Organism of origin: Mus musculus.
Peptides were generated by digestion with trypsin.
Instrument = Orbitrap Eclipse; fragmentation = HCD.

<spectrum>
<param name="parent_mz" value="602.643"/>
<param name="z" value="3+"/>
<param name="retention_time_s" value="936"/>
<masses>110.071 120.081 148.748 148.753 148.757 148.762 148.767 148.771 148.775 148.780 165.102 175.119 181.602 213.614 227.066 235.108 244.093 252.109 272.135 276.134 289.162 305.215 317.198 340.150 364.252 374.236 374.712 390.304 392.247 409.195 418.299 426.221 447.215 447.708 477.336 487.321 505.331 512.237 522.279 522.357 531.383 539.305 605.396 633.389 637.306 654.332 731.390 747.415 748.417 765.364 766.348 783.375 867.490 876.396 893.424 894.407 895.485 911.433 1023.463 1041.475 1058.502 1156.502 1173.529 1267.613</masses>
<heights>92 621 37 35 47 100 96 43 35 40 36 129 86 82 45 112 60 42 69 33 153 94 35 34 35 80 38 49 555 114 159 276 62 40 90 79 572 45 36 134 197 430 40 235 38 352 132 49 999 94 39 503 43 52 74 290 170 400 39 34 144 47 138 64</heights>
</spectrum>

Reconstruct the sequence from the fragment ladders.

Precursor m/z 602.643 at 3+ works out to 1804.907 Da neutral mass.

From the C-terminus, the y series, with water plus one proton (19.018) as its origin:
y1 175.119: +156.101 = R
y2 289.162: +114.043 = N
y3 426.221: +137.059 = H
y4 539.305: +113.084 = L/I
y5 654.332: +115.027 = D
y6 783.375: +129.043 = E
y7 911.433: +128.058 = Q
y8 1058.502: +147.069 = F
y9 1173.529: +115.027 = D
From the final y ion to the whole peptide (MH+): 632.39 = residues not identified by this step

b series (read from the N-terminus; start 1.007, a proton):
b1 392.247: +391.240 = S with the terminal +304.21
b2 505.331: +113.084 = L/I
b3 633.389: +128.058 = Q
b4 748.417: +115.028 = D
b5 895.485: +147.068 = F
b ion 1267.613: +372.128 = residues not identified by this step

The match is [TMTpro]-SLQDFQEDIHNR (calculated mass 1804.903 Da). The steps do not tell L from I, so the letters chosen there are not shown by the ladders.

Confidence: 99%
Labelled peaks:
| m/z | ion |
|---|---|
| 110.071 | immonium H |
| 120.081 | immonium F |
| 175.119 | y1 |
| 213.614 | y3++ |
| 244.093 | QD internal |
| 252.109 | HN internal |
| 272.135 | y2-NH3 |
| 276.134 | FQ internal |
| 289.162 | y2 |
| 305.215 | tag ion |
| 364.252 | a1 |
| 392.247 | b1 |
| 409.195 | y3-NH3 |
| 426.221 | y3 |
| 447.215 | y7-H2O++ |
| 447.708 | y7-NH3++ |
| 477.336 | a2 |
| 487.321 | b2-H2O |
| 505.331 | b2 |
| 522.279 | y4-NH3 |
| 539.305 | y4 |
| 605.396 | a3 |
| 633.389 | b3 |
| 637.306 | y5-NH3 |
| 654.332 | y5 |
| 731.390 | b4-NH3 |
| 748.417 | b4 |
| 765.364 | y6-H2O |
| 766.348 | y6-NH3 |
| 783.375 | y6 |
| 867.490 | a5 |
| 893.424 | y7-H2O |
| 894.407 | y7-NH3 |
| 895.485 | b5 |
| 911.433 | y7 |
| 1041.475 | y8-NH3 |
| 1058.502 | y8 |
| 1156.502 | y9-NH3 |
| 1173.529 | y9 |
| 1267.613 | b8 |